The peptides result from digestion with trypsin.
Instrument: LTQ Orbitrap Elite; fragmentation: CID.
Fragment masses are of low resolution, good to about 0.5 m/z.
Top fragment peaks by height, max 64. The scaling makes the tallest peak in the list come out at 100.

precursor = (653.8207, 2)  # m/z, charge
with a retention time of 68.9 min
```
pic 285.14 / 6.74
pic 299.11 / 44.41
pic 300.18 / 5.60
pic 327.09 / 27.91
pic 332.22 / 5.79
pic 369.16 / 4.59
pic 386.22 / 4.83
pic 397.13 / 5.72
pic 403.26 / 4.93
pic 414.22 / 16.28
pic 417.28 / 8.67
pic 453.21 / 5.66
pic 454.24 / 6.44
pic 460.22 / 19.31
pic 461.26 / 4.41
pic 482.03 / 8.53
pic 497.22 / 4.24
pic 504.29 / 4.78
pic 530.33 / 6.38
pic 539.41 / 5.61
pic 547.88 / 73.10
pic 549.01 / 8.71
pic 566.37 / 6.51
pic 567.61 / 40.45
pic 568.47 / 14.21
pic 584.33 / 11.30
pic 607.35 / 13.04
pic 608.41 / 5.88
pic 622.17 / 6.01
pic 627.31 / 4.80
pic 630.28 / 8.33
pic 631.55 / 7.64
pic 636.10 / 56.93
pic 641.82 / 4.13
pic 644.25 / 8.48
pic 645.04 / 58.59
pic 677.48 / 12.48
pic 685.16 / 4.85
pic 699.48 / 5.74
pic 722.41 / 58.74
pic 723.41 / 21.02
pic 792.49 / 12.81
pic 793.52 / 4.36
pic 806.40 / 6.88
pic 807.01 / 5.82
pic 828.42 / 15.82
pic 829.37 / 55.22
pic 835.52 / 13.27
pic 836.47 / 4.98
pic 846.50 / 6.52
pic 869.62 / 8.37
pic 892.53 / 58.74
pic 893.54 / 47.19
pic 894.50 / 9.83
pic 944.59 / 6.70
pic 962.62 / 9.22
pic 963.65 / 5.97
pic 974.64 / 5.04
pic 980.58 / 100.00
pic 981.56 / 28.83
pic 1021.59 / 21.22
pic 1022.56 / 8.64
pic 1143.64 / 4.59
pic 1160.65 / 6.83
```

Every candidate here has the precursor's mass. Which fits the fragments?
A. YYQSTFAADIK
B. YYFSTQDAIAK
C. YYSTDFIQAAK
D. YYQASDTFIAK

C.

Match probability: 98%
Peak identities: 980.58 -> y(9), 645.04 -> p-H2O(2+), 893.54 -> y(8), 299.11 -> a(2), 981.56 -> y(9)+i, 327.09 -> b(2), 414.22 -> b(3), 792.49 -> y(7), 677.48 -> y(6), 894.50 -> y(8)+i, 962.62 -> y(9)-H2O, 417.28 -> y(4), 482.03 -> y(9)-H2O(2+), 630.28 -> b(5), 1160.65 -> b(10), 530.33 -> y(5), 963.65 -> y(9)-H2O+i, 386.22 -> a(3), 793.52 -> y(7)+i, 497.22 -> b(4)-H2O